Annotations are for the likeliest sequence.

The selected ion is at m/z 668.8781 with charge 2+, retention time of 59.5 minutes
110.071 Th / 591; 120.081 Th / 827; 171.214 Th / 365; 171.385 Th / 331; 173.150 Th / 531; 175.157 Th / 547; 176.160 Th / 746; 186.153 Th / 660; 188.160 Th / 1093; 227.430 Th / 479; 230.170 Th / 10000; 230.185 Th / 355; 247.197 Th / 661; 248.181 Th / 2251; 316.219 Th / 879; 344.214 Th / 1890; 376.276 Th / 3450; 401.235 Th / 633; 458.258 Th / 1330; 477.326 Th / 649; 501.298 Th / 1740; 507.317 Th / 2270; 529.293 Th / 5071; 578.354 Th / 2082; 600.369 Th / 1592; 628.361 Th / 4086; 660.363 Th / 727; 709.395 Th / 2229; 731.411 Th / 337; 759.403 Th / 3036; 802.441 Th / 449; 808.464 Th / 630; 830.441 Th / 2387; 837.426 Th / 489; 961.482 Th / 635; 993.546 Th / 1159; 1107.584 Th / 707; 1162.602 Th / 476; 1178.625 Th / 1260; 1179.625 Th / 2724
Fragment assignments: 376.276: y1, 507.317: y2, 578.354: y3, 709.395: y4, 808.464: y5, 993.546: y8, 344.214: b1, 401.235: b2, 458.258: b3, 529.293: b4, 628.361: b5, 759.403: b6, 830.441: b7, 961.482: b8, 316.219: a1, 501.298: a4, 600.369: a5, 731.411: a6, 802.441: a7, 660.363: precursor-NH3++, 230.170: intact tag
Candidates, best first: {"[TMT6plex]-NGGAVMAMK[TMT6plex]": "confident"}
Modifications: a TMT 6/10/11-plex tag on the N-terminus and a TMT 6/10/11-plex tag on K9 | Chemical formula: C51[13C]8H103N13[15N]2O15S2 | Precursor mass error: +0.6 ppm | Protein match: Proteasome subunit beta type-3 (PSMB3, P49720) | Species: Homo sapiens | Precursor neutral mass: 1335.742 Da | Peptide ends: one end was not made by the enzyme | Residues the ladder does not order: none

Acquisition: The sample was taken from Homo sapiens. Sample details: strain: HUDEP2; material: cells; mixed conditions: wild type and HBB knockout. Peptides were generated by digestion with trypsin. Fragmentation was carried out by HCD, with LTQ Orbitrap as the instrument.